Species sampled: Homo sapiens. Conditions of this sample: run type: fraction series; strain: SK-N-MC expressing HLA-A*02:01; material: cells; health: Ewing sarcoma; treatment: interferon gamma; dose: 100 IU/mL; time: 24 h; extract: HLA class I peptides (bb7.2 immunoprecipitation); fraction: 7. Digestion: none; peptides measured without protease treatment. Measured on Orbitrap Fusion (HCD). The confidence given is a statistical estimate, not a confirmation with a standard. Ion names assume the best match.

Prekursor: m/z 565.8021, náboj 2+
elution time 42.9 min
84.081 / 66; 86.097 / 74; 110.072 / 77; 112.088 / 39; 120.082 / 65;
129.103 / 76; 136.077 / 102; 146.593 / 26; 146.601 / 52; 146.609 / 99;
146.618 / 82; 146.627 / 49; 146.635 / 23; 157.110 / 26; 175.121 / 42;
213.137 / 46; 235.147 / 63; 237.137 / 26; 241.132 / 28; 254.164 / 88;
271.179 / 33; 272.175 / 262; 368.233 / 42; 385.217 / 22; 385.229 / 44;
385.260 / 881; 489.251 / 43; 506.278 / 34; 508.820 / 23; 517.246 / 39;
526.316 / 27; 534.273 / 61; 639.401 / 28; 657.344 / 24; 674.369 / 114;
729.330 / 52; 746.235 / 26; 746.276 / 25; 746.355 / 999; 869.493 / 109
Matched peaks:
| m/z | ion |
|---|---|
| 385.260 | y3 |
| 534.273 | b4 |
| 746.355 | b6 |
| 271.179 | y2-NH3 |
| 368.233 | y3-NH3 |
| 241.132 | b2-NH3 |
| 517.246 | b4-NH3 |
| 729.330 | b6-NH3 |
| 86.097 | L/I immonium |
| 112.088 | R-NH3 immonium |
| 120.082 | F immonium |
Peptide candidates:
1. RTFEPDPRL (confidence 85%)
PTMs: none
Monoisotopic mass: 1129.5880 Da
Error: +1.4 ppm
Matched intensity: 57%
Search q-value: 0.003
Protein: Mitogen-activated protein kinase kinase kinase 6 (MAP3K6, O95382)
Protein positions: 885-893
Precursor neutral mass: 1129.590 Da
Order not shown by the fragments: R1-E4, P5-D6, P7-L9